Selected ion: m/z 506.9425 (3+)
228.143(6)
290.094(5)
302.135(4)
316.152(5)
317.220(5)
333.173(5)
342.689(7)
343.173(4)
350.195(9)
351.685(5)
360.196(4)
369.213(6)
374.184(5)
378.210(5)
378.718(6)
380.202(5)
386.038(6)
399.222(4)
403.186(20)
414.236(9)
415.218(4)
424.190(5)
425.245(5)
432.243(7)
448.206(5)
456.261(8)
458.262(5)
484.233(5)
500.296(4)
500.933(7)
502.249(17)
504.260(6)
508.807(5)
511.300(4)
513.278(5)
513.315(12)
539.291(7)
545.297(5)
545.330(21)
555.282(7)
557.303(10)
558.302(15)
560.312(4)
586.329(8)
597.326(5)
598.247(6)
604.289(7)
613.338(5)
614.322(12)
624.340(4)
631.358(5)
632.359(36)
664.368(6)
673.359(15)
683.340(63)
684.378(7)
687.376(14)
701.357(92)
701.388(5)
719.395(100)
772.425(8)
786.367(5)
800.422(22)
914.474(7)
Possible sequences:
- ARDLTGSVSSIDVAK - 99%
Modifications: none
Elemental formula: C63H111N19O24
Intensity explained: 64%
Backbone bonds with an ion: 11 of 14
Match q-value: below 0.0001
Protein: TonB-linked outer membrane protein, SusC/RagA family (SAMN05444388_1266, A0A1M5W982)
Precursor neutral mass: 1517.806 Da
Marked peaks:
228.143(6) = b2
290.094(5) = unknown
302.135(4) = unknown
316.152(5) = int SID
317.220(5) = y3
333.173(5) = unknown
342.689(7) = unknown
343.173(4) = b3
350.195(9) = unknown
351.685(5) = y7-NH3²⁺
360.196(4) = y7²⁺
369.213(6) = unknown
374.184(5) = unknown
378.210(5) = unknown
378.718(6) = unknown
380.202(5) = unknown
386.038(6) = unknown
399.222(4) = int IDVA
403.186(20) = unknown
414.236(9) = y4-H2O
415.218(4) = y4-NH3
424.190(5) = unknown
425.245(5) = unknown
432.243(7) = y4
448.206(5) = unknown
456.261(8) = b4
458.262(5) = unknown
484.233(5) = unknown
500.296(4) = unknown
500.933(7) = p-H2O³⁺
502.249(17) = unknown
504.260(6) = unknown
508.807(5) = unknown
511.300(4) = unknown
513.278(5) = unknown
513.315(12) = unknown
539.291(7) = b5-H2O
545.297(5) = unknown
545.330(21) = y5
555.282(7) = unknown
557.303(10) = b5
558.302(15) = unknown
560.312(4) = unknown
586.329(8) = a6
597.326(5) = unknown
598.247(6) = unknown
604.289(7) = unknown
613.338(5) = unknown
614.322(12) = b6
624.340(4) = unknown
631.358(5) = unknown
632.359(36) = y6
664.368(6) = unknown
673.359(15) = a7
683.340(63) = b7-H2O
684.378(7) = unknown
687.376(14) = unknown
701.357(92) = b7
701.388(5) = y7-H2O
719.395(100) = y7
772.425(8) = a8
786.367(5) = unknown
800.422(22) = b8
914.474(7) = unknown

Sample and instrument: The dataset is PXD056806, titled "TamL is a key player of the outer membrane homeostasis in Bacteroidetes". The analysed material came from Flavobacterium johnsoniae. Sample conditions: medium: CYE medium. The digesting enzyme was trypsin. Analysis was carried out on timsTOF Pro.